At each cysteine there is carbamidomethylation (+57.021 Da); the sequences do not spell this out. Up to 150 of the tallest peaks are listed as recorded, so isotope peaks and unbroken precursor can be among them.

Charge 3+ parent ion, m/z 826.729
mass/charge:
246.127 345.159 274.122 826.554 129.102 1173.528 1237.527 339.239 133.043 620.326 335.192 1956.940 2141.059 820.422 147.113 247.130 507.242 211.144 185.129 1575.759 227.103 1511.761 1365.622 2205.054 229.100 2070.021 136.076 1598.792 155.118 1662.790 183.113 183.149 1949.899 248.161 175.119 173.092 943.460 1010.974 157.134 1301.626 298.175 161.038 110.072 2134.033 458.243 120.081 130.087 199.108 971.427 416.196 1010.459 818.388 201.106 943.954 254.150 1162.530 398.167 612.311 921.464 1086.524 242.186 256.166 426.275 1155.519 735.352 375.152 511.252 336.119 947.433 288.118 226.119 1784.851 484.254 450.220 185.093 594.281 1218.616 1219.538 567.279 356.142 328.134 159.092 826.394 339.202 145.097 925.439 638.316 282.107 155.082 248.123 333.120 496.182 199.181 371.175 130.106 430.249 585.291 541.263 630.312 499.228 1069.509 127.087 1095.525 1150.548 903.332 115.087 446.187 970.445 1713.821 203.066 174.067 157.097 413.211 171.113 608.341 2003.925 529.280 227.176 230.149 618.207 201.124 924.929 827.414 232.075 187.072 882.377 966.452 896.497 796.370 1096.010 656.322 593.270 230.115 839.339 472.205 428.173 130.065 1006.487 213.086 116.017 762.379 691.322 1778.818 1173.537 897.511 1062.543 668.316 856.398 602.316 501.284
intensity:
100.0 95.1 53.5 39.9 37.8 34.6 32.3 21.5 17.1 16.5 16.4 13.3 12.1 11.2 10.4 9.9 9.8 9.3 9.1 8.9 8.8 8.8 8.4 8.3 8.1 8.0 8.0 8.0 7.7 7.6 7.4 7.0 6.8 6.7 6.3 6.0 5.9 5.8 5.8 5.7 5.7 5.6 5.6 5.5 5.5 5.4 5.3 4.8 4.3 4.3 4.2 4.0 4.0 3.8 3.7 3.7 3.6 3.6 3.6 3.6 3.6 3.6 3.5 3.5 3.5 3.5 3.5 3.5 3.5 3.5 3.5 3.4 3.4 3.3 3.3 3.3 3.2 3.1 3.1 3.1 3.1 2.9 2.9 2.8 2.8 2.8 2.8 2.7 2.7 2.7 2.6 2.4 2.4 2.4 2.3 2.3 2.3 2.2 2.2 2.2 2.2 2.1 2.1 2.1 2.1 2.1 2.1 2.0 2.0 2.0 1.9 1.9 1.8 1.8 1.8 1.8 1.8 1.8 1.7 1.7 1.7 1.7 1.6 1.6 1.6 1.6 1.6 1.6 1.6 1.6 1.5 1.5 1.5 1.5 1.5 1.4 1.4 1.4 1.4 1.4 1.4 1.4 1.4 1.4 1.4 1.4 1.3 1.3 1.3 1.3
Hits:
* CLALATADSPLKPEEM[Oxidation]DLGDSTK (prob. 99%)
Modifications: oxidation on M16
Formula: C103H172N26O40S2
Share of listed intensity explained: 71%
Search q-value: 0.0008
Measured neutral mass: 2477.165 Da
Residues whose order the peaks leave open: C1-L2, A7-D8, P10-L11, P13-M16
Explained peaks:
y1 147.113
y2 248.161
y3 335.192
y4 450.220
y5 507.242
y6 620.326
y7 735.352
y11 1237.527
y12 1365.622
y14 1575.759
y15 1662.790
y17 2+ 924.929
y18 1949.899
y19 2+ 1010.974
y20 2134.033
y21 2205.054
b2 274.122
b3 345.159
b4 458.243
b5 529.280
y1-H2O 129.102
y1-NH3 130.087
y2-H2O 230.149
y6-H2O 602.316
y8-CH4SO 818.388
y9-CH4SO 947.433
y11-CH4SO 1173.528
y12-CH4SO 1301.626
y14-CH4SO 1511.761
y15-CH4SO 1598.792
y16-CH4SO 1713.821
y17-CH4SO 1784.851
y18-H2O 2+ 966.452
y19-CH4SO 1956.940
y19-NH3 2003.925
y20-CH4SO 2070.021
y21-CH4SO 2141.059
a1 133.043
a2 246.127
a4 430.249
a5 501.284
AT-CO internal 145.097
AT-H2O internal 155.082
SP-CO internal 157.097
LA-CO internal 157.134
LG internal 171.113
AT internal 173.092
PL-CO internal 183.149
SP internal 185.093
LA internal 185.129
AD internal 187.072
PE-CO internal 199.108
DS internal 203.066
PL internal 211.144
PE internal 227.103
LK internal 242.186
ALA internal 256.166
TAD internal 288.118
SPL internal 298.175
PLK internal 339.239
TADS internal 375.152
SPLK internal 426.275
PEEM[Oxidation]D internal 618.207
y1-H2O isotope 130.106
a2 isotope 247.130
y17 2+ isotope 925.439

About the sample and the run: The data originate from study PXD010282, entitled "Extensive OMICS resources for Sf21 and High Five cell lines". Organisms in this study: Spodoptera frugiperda and Trichoplusia ni. Digestion of the proteins employed trypsin. Peaks come from MaxQuant's processed lists, in which most multiply charged fragments are given as 1+.